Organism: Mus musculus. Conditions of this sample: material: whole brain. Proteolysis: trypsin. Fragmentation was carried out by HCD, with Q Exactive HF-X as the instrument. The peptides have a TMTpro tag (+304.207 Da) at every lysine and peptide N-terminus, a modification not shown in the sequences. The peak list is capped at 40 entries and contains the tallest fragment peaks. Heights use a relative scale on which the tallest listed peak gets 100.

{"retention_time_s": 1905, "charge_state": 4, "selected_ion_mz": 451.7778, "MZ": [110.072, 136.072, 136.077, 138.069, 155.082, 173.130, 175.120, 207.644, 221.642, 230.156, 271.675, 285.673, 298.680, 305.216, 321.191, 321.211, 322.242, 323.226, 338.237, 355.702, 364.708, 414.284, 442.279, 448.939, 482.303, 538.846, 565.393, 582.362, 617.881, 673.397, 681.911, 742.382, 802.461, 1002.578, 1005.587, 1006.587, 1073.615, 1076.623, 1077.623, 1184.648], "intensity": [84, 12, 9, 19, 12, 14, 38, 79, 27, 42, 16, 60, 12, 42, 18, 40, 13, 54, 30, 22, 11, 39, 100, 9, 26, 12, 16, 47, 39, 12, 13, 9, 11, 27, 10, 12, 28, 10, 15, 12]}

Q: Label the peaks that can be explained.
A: 175.120 y1, 482.303 y5++, 538.846 y6++, 582.362 y7++, 617.881 y8++, 681.911 y9++, 442.279 b1, 221.642 b1++, 285.673 b2++, 321.191 b3++, 364.708 b4++, 673.397 y9-NH3++, 355.702 b4-H2O++, 414.284 a1, 110.072 immonium H, 305.216 intact tag

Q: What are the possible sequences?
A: {"HQASINELKR": "almost certain"}

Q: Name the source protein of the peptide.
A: Band 4.1-like protein 1 (Epb41l1, Q9Z2H5), residues 507 to 516.

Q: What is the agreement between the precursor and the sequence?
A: Expected m/z 451.7726; deviation +11.6 ppm.

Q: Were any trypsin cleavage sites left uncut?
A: Cleavage was missed after K9, for a total of 1.